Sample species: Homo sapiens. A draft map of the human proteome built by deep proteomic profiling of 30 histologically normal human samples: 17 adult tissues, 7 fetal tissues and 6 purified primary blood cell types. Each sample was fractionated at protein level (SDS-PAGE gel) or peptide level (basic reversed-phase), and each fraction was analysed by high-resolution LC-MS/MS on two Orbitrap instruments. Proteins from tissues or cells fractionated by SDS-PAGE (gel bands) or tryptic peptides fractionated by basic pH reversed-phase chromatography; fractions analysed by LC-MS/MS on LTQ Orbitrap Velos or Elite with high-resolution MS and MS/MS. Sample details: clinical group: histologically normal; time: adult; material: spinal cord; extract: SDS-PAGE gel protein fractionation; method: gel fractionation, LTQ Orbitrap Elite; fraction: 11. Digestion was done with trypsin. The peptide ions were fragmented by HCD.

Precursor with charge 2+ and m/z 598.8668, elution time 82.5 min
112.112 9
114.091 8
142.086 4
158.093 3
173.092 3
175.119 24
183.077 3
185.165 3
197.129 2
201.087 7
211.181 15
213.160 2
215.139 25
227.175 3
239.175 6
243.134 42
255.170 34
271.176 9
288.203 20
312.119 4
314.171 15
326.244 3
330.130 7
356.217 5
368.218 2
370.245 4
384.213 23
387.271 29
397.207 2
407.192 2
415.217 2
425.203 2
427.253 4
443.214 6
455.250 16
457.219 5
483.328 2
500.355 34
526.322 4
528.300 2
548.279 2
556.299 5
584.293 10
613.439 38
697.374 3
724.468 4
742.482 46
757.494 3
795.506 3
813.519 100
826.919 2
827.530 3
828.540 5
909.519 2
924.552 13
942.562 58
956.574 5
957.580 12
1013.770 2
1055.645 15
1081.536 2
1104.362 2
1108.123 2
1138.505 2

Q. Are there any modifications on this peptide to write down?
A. Yes. Modification list: acetylation on the N-terminus.

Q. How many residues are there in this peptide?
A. 10 residues long.

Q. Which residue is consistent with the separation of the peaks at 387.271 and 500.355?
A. The separation is 113.084, consistent with leucine or isoleucine (L/I) at residue mass 113.084.

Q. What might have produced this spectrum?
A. [+42.0106]-VLEAELLVLR
Probability correct: 99%

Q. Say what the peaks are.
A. y7 = 813.519; y8 = 942.562; y6 = 742.482; internal LE = 243.134; y5 = 613.439; y4 = 500.355; b2 = 255.170; y3 = 387.271; internal LE-CO = 215.139; y1 = 175.119; b3 = 384.213; y2 = 288.203; b4 = 455.250; internal LEA = 314.171; y9 = 1055.645; y8-H2O = 924.552; b5 = 584.293; y2-NH3 = 271.176; a1 = 114.091; internal EAE = 330.130; internal EA = 201.087; internal LEAE = 443.214; a3 = 356.217; a5 = 556.299; internal EAE-H2O = 312.119; b1 = 142.086; a4 = 427.253; y3-NH3 = 370.245; y6-H2O = 724.468; y1-NH3 = 158.093; internal EA-H2O = 183.077; internal LLV = 326.244; a2 = 227.175; y7-H2O = 795.506; internal EA-CO = 173.092; internal LV-CO = 185.165; b6 = 697.374; y4-NH3 = 483.328; internal LV = 213.160

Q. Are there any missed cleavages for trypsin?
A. No site was missed.

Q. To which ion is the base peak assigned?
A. m/z 813.519 is assigned as y7, that is, the last 7 residues (AELLVLR), charge 1+.